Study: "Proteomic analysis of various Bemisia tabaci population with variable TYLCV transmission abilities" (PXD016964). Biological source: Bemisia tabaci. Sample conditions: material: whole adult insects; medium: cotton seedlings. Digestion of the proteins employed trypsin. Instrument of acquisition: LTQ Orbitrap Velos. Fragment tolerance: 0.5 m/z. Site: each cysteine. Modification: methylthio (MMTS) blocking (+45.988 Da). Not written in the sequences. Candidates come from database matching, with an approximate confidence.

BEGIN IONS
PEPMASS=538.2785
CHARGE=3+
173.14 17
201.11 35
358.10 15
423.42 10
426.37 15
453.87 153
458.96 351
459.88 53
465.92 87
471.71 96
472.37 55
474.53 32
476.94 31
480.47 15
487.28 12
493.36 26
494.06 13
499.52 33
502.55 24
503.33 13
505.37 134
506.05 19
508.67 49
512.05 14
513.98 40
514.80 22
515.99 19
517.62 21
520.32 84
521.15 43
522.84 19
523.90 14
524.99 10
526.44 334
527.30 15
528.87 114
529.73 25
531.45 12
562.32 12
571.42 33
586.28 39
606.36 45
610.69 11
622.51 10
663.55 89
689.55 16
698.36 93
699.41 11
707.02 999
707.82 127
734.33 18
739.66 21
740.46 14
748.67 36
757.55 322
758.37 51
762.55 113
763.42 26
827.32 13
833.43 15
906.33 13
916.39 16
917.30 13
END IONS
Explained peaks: 472.37 y4, 586.28 y5 +N, 476.94 y8^2 +THK, 606.36 y10^2 +MQ, 707.02 y12^2 +SN, 471.71 y12^3, 757.55 y13^2 +T, 201.11 b2 +VT, 762.55 b7, 571.42 b10^2 +HKN, 663.55 y11^2 or b12^2, 763.42 b7 iso1
Best candidate: VTSNMQTHKNPSLR
Est. probability: 99%
Modifications: none; Monoisotopic mass: 1611.8151 Da; Mass error: -0.9 ppm; Explained intensity: 45%; Bonds covered: 7 of 13; Source protein: Adenylyl cyclase-associated protein (BEMITA_LOCUS1796, A0A9P0A2S8); Measured neutral mass: 1611.814 Da; Order not shown by the fragments: S3-N4, M5-Q6, H8-K9, P11-R14